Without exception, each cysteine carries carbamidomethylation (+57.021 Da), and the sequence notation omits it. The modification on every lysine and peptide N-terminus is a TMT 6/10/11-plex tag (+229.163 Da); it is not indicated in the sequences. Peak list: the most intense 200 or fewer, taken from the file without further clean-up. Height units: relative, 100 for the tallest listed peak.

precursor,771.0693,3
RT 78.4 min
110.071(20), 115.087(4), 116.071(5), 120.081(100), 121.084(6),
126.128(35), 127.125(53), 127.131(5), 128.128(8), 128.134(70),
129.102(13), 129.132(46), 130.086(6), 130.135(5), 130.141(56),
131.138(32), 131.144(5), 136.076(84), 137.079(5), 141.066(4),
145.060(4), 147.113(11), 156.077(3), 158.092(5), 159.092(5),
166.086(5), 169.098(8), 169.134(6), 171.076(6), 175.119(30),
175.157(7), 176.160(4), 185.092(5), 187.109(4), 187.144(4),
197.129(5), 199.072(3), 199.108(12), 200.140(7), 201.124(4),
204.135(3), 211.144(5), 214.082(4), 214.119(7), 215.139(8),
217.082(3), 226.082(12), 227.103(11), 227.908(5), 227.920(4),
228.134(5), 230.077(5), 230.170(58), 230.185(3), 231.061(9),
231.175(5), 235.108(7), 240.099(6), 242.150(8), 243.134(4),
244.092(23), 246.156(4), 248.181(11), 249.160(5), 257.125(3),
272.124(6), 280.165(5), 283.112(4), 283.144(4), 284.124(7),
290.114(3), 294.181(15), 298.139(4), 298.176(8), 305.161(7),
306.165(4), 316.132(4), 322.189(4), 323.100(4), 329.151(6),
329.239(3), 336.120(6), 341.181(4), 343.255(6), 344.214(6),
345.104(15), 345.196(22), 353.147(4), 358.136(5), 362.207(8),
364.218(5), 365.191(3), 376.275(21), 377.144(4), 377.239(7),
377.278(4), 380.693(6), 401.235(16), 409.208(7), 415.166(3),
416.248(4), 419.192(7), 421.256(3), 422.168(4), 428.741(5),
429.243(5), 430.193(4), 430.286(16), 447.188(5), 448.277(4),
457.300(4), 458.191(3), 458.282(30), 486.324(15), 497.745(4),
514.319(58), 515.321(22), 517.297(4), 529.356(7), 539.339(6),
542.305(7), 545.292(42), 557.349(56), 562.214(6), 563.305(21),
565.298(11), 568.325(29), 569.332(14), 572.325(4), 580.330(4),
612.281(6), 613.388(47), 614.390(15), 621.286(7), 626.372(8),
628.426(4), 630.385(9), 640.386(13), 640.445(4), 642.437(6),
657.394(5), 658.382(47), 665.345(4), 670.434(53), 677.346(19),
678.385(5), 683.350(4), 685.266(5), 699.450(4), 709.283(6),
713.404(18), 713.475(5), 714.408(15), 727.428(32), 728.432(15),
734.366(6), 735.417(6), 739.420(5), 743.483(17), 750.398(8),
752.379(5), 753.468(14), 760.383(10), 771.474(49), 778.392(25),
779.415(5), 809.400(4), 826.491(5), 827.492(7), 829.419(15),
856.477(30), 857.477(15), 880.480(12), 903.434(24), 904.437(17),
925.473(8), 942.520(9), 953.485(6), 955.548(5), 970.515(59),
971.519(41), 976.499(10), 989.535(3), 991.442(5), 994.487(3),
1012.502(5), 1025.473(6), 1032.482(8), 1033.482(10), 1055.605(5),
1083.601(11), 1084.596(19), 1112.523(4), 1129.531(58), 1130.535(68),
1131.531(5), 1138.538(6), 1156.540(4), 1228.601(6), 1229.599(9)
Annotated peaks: y1 +R at 175.119, y2 +F at 322.189, y3 +V at 421.256, y4 +F at 568.325, y5 +D at 683.350, y7 +GY at 903.434, y8 +E at 1032.482, y9 +P at 1129.531, y10 +V at 1228.601, b1 +N at 344.214, b2 +G at 401.235, b3 +I at 514.319, b4 +V at 613.388, b5 +N at 727.428, b6 +E at 856.477, b7 +N at 970.515, b8 +I at 1083.601, y1-NH3 at 158.092, y2-NH3 at 305.161, y5-H2O at 665.345, b7-NH3 at 953.485, a3 at 486.324, a7 at 942.520, a8 at 1055.605, internal PEG at 284.124, internal GYD at 336.120, internal NEN at 358.136, internal PEGY at 447.188, internal PEGYD at 562.214, internal PEGYDF at 709.283, imm. F at 120.081, imm. Y at 136.076, intact tag at 230.170, reporter ion at 126.128, reporter ion at 127.125, reporter ion at 127.131, reporter ion at 128.128, reporter ion at 128.134, reporter ion at 129.132, reporter ion at 130.135, reporter ion at 130.141, reporter ion at 131.138, reporter ion at 131.144, imm. F M+1 at 121.084, imm. Y M+1 at 137.079, intact tag M+1 at 231.175, b3 M+1 at 515.321, y4 M+1 at 569.332, b4 M+1 at 614.390, b5 M+1 at 728.432, b6 M+1 at 857.477, y7 M+1 at 904.437, b7 M+1 at 971.519, y8 M+1 at 1033.482, y9 M+1 at 1130.535, y9 M+2 at 1131.531
Putative peptide: NGIVNENIVPEGYDFVFR
Confidence in the match: 0.99
Molecular formula: C103[13C]4H160N25[15N]O31 | Monoisotopic mass: 2310.1847 Da | Mass error: +0.6 ppm | Share of listed intensity explained: 51% | Bond coverage: 16 of 17 | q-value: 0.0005 | Protein match: Intermembrane lipid transfer protein VPS13A (VPS13A, Q96RL7) | Residues: 237-254 | Observed mass: 2310.186 Da

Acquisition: Sample: Homo sapiens. Conditions of this sample: strain: HEK293; material: cell lysate; treatment: anti-myc co-immunoprecipitation (PMP22 bait); extract: anti-myc immunoprecipitate; method: TMT 6-plex, MudPIT LC-MS/MS. Proteins were proteolysed with trypsin. The fragmentation method was HCD.